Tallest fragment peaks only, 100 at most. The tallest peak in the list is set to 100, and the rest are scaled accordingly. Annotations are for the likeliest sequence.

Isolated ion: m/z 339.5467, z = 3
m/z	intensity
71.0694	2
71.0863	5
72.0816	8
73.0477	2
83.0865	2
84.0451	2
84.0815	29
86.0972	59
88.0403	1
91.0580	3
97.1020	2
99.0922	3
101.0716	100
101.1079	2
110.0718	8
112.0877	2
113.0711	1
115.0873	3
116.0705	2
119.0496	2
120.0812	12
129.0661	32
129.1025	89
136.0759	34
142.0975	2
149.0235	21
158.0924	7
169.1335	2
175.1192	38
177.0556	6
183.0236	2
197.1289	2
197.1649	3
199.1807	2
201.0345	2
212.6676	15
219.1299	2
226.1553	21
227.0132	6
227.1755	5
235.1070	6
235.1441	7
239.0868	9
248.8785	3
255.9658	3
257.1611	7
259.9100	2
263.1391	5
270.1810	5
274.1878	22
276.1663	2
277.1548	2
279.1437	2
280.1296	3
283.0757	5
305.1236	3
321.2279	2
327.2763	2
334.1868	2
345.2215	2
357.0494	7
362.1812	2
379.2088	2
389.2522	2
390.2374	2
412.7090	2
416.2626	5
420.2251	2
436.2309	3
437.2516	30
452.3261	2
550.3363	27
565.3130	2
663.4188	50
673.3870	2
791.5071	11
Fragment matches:
V immonium 72.0816
K-NH3 immonium 84.0815
L/I immonium 86.0972
a_2 101.0716
K immonium 101.1079
R-NH3 immonium 112.0877
b_2 129.0661
Y immonium 136.0759
y_1-NH3 158.0924
y_1 175.1192
internal LL-CO 199.1807
y_3(2+) 219.1299
internal PK 226.1553
internal LL 227.1755
internal YV-CO 235.1441
y_2-NH3 257.1611
internal YV 263.1391
y_2 274.1878
internal LY 277.1548
internal LLY 390.2374
y_3-NH3 420.2251
y_3 437.2516
internal PKLL 452.3261
y_4 550.3363
y_5 663.4188
Sequence: GAPKLLYVR (secure)
Modifications: none
Elemental formula: C48H81N13O11
Explained intensity: 63%
Cleavages seen: 6 of 8
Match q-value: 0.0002
Taxon: Homo sapiens
Neutral mass: 1015.618 Da

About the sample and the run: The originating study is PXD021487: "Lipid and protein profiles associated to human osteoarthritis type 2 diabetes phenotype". Sample organism: Homo sapiens. The sample: material: cartilage; clinical group: osteoarthritis. Proteins were proteolysed with trypsin. Note that the data were acquired on Q Exactive with HCD fragmentation.